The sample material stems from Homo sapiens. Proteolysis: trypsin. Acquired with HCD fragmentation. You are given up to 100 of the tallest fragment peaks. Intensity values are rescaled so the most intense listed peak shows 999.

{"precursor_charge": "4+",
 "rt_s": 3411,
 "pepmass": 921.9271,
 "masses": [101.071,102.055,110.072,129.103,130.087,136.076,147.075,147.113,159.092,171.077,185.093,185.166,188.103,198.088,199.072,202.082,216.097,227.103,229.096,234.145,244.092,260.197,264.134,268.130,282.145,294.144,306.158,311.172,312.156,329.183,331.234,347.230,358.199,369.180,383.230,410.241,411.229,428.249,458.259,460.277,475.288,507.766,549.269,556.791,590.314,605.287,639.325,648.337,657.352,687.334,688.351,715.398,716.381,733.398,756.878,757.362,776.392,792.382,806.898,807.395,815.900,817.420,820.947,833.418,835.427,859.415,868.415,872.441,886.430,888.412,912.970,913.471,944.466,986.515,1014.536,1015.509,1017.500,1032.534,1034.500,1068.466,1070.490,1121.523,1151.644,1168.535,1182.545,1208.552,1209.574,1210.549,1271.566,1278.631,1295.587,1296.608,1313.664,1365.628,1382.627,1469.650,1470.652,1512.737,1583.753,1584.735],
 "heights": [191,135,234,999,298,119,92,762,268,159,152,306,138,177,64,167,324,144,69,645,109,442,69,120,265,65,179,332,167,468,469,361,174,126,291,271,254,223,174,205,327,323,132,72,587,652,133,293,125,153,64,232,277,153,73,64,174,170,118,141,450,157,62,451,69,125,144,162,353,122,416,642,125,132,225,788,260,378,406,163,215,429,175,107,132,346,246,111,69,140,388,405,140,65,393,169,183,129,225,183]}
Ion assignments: 147.113 [y1 +K]; 234.145 [y2 +S]; 347.230 [y3 +L]; 475.288 [y4 +Q]; 590.314 [y5 +D]; 776.392 [y6 +W]; 833.418 [y7 +G]; 1034.500 [y9 +NS]; 1121.523 [y10 +S]; 1208.552 [y11 +S]; 1295.587 [y12 +S]; 1382.627 [y13 +S]; 1469.650 [y14 +S]; 216.097 [b2 +QS]; 329.183 [b3 +L]; 428.249 [b4 +V]; 733.398 [b7 +PAH]; 1032.534 [b10 +PMA]; 1313.664 [b13 +PPS]; 129.103 [y1-H2O]; 130.087 [y1-NH3]; 458.259 [y4-NH3]; 198.088 [b2-H2O]; 199.072 [b2-NH3]; 311.172 [b3-H2O]; 312.156 [b3-NH3]; 410.241 [b4-H2O]; 411.229 [b4-NH3]; 715.398 [b7-H2O]; 716.381 [b7-NH3]; 358.199 [b7-H2O++]; 944.466 [b9-NH3]; 1015.509 [b10-NH3]; 507.766 [b10-H2O++]; 556.791 [b11-NH3++]; 648.337 [b13-H2O++]; 101.071 [a1]; 188.103 [a2]; 185.093 [int PS]; 202.082 [int SN]; 229.096 [int NN]; 244.092 [int DQ]; 264.134 [int PPS-H2O]; 282.145 [int PPS]; 306.158 [int PAH]; 369.180 [int PSPS]; 605.287 [int PAHPMA]; 110.072 [imm H]; 159.092 [imm W]; 1470.652 [y14 13C]
ID: QSLVPAHPMAPPSPSTTSSNNNSSSSSNSGWDQLSK (confidence 99%)
Modifications: none
Chemical formula: C152H238N46O59S
Precursor mass error: +0.9 ppm
Taxon: Homo sapiens
Measured neutral mass: 3683.679 Da
Stretches of unproven order: Q1-S2, P5-H7, P8-A10, P11-S13, P14-N22, N28-S29